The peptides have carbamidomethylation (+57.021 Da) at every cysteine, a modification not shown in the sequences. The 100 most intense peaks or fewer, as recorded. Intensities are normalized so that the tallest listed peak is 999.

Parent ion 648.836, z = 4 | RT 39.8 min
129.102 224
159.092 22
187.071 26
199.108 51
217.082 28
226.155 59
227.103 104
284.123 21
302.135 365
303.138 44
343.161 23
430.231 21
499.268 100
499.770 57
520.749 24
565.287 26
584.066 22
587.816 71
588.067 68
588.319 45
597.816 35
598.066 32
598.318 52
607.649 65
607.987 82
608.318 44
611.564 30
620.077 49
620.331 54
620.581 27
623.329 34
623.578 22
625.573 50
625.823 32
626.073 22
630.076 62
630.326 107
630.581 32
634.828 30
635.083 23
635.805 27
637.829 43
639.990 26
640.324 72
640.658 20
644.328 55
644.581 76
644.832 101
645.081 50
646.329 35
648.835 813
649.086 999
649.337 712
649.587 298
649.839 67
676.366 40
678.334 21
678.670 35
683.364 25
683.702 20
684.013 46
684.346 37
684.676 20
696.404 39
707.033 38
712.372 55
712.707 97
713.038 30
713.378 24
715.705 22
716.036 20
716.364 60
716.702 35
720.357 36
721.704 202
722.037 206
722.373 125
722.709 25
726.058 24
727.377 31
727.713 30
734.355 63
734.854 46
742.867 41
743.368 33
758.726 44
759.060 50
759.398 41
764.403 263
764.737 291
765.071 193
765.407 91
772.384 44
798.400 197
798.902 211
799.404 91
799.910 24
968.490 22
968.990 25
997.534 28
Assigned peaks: 302.135 [y(3) +PEG]; 430.231 [y(4) +K]; 772.384 [y(7) +DNL]; 997.534 [y(9) +PK]; 499.268 [y(9)++]; 587.816 [y(20)++++]; 620.077 [y(21)++++ +E]; 520.749 [b(8)++]; 734.355 [b(12)++]; 798.400 [b(13)++ +K]; 607.649 [b(15)+++ +PK]; 968.490 [b(16)++ +D]; 684.013 [b(17)+++ +N]; 721.704 [b(18)+++ +L]; 764.403 [b(19)+++ +K]; 187.071 [y(2)-H2O]; 284.123 [y(3)-H2O]; 217.082 [a(2)]; 644.328 [parent-H2O++++]; 644.581 [parent-NH3++++]; 648.835 [parent++++]; 199.108 [int TP]; 226.155 [int KP]; 227.103 [int PE]; 343.161 [int DNL]; 696.404 [int PKDNLK]; 159.092 [W immonium]; 303.138 [y(3) isotope]; 499.770 [y(9)++ isotope]; 588.067 [y(20)++++ isotope]; 588.319 [y(20)++++ 2nd isotope]; 607.987 [b(15)+++ isotope]; 608.318 [b(15)+++ 2nd isotope]; 620.331 [y(21)++++ isotope]; 620.581 [y(21)++++ 2nd isotope]; 644.832 [parent-NH3++++ isotope]; 645.081 [parent-NH3++++ 2nd isotope]; 649.086 [parent++++ isotope]; 649.337 [parent++++ 2nd isotope]; 649.587 [parent++++ 3rd isotope]; 684.346 [b(17)+++ isotope]; 684.676 [b(17)+++ 2nd isotope]; 722.037 [b(18)+++ isotope]; 722.373 [b(18)+++ 2nd isotope]; 722.709 [b(18)+++ 3rd isotope]; 734.854 [b(12)++ isotope]; 764.737 [b(19)+++ isotope]; 765.071 [b(19)+++ 2nd isotope]; 765.407 [b(19)+++ 3rd isotope]; 798.902 [b(13)++ isotope]; 799.404 [b(13)++ 2nd isotope]; 799.910 [b(13)++ 3rd isotope]; 968.990 [b(16)++ isotope]
Leading candidate: DEWRPAERQTPTKPKDNLKPEG
Probability correct: 99%
Competing matches: nothing close
Modified residues: none | Molecular formula: C112H178N34O37 | Calculated mass: 2591.3092 Da | Bonds covered: 10 of 21 | From protein: Titin isoform X1 (LOC113495447, A0A7E5VNR1) | Residues whose order the peaks leave open: W3-R8, Q9-T12, P14-K15, P20-G22

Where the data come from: This sample is of Trichoplusia ni origin. The proteins had been digested by Asp-N. The peptide ions were fragmented by HCD; the mass spectrometer was Orbitrap Exploris 480.